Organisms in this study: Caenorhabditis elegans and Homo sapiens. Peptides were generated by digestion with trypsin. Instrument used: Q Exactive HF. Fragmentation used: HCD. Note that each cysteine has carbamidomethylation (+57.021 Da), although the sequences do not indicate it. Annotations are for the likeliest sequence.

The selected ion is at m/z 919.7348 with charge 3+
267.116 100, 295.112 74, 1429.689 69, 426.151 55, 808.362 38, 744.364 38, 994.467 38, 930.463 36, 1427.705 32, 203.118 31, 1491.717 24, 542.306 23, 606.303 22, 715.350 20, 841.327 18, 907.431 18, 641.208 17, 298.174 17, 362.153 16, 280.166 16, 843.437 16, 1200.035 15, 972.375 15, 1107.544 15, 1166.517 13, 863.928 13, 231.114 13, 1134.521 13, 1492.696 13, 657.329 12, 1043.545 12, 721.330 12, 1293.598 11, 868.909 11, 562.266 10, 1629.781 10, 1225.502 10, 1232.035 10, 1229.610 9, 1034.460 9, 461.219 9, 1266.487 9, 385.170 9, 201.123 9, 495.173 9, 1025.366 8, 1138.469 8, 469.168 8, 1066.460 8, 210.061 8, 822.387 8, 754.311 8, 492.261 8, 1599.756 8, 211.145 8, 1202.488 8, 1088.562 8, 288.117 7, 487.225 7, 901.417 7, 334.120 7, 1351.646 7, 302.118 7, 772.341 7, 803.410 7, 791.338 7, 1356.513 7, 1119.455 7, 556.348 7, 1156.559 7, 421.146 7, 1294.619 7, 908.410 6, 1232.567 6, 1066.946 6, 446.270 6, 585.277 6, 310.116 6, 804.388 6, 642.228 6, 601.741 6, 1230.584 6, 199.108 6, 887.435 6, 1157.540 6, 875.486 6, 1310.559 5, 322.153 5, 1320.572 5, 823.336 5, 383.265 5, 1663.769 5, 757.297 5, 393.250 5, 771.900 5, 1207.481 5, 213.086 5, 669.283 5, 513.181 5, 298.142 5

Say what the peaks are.
b(2)-CH4SO+: 231.11
a(2)+: 267.12
internal-TGE: 288.12
b(2)+: 295.11
internal-HGD: 310.12
y(2)+: 322.15
b(3)-CH4SO+: 362.15
internal-PTGE: 385.17
b(3)+: 426.15
internal-SDEH: 469.17
y(4)+: 492.26
b(4)-H2O+: 495.17
b(4)+: 513.18
y(5)-CH4SO+: 542.31
b(5)-CH4SO+: 562.27
y(5)+: 606.30
y(6)-CH4SO+: 657.33
y(6)+: 721.33
y(7)-CH4SO+: 744.36
y(7)-NH3+: 791.34
y(7)+: 808.36
y(8)-CH4SO+: 843.44
y(8)+: 907.43
y(9)-CH4SO+: 930.46
y(9)+: 994.47
y(20)-CH4SO++: 1034.46
y(10)-CH4SO+: 1043.55
y(20)++: 1066.46
y(10)+: 1107.54
y(22)-CH4SO++: 1134.52
y(22)++: 1166.52
y(23)-CH4SO++: 1200.04
y(12)-CH4SO+: 1229.61
y(23)++: 1232.04
b(11)+: 1266.49
y(12)+: 1293.60
y(14)-CH4SO+: 1427.71
y(14)+: 1491.72
y(16)-CH4SO+: 1599.76
y(16)+: 1663.77

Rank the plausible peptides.
M(+15.99)FMSISDEHGDPTGELSVSDNGLM(+15.99)R
Posterior probability: 0.98

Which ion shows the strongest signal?
The peak at m/z 267.116 is the ion a(2)+, which here means the first 2 residues (MF), charge 1+, minus CO.

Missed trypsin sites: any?
Zero.